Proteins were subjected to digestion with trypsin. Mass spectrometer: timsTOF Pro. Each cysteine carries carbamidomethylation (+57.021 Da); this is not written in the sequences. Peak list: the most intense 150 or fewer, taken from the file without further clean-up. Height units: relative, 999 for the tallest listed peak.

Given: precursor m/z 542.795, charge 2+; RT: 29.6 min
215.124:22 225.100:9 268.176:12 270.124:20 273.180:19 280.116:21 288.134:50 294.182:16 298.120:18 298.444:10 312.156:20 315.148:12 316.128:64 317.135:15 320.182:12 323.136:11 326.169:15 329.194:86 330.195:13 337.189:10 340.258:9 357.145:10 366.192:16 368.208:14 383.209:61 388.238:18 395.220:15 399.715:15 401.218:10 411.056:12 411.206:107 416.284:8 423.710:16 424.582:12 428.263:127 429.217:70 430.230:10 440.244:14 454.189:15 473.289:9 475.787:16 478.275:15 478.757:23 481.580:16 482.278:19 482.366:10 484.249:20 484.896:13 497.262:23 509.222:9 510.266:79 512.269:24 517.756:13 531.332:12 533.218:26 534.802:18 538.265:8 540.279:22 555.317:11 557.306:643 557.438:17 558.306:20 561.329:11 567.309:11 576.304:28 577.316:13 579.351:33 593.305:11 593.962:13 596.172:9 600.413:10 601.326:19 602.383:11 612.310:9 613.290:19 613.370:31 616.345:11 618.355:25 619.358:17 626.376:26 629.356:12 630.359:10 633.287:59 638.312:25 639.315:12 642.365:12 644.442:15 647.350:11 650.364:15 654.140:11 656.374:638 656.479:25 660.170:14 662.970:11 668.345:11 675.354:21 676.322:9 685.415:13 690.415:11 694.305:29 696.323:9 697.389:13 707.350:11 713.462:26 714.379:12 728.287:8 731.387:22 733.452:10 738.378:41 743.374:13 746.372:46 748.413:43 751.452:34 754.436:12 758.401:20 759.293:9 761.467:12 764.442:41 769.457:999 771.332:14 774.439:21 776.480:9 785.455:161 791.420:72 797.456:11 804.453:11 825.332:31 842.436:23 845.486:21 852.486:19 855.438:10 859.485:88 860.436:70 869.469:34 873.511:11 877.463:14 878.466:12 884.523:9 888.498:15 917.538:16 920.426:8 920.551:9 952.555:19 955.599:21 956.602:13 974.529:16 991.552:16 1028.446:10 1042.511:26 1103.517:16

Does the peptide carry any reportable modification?
None.

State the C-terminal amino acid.
The residue is arginine (R).

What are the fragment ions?
y3 +GPR = 329.194; y4 +V = 428.263; y5 +E = 557.306; y6 +V = 656.374; y7 +L = 769.457; y8++ +W = 478.275; b2 +EW = 316.128; b3 +L = 429.217; y5-NH3 = 540.279; y6-NH3++ = 320.182; y7-H2O = 751.452; b2-H2O = 298.120; b3-H2O = 411.206; b6-H2O = 738.378; a2 = 288.134; a3 = 401.218; y3 M+1 = 330.195; y5 M+1 = 558.306

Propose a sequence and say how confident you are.
EWLVEVGPR (prob. 0.99)

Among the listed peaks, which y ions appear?
y3, y4, y5, y6, y7 and y8.